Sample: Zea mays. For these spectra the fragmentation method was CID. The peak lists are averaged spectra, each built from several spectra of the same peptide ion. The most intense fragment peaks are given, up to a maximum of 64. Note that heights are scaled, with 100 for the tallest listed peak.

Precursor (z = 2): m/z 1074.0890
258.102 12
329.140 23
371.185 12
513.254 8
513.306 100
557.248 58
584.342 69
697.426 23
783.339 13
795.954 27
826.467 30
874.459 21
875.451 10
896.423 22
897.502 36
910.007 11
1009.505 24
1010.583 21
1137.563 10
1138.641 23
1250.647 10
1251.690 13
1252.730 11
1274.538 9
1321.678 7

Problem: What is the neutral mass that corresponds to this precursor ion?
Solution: It comes to 2146.163 Da, via (m/z − 1.00728) × 2.

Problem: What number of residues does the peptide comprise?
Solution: Number of residues: 21.

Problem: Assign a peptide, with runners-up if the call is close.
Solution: DAAALDPELLQLAELAPGALR
Chance of being right: 99%

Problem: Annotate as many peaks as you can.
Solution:
513.306 y5
584.342 y6
697.426 y7
826.467 y8
897.502 y9
1010.583 y10
1138.641 y11
795.954 y15^2
910.007 y17^2
258.102 b3
329.140 b4
557.248 b6
783.339 b8
896.423 b9
1009.505 b10
1137.563 b11
1250.647 b12
1321.678 b13
371.185 int. AALD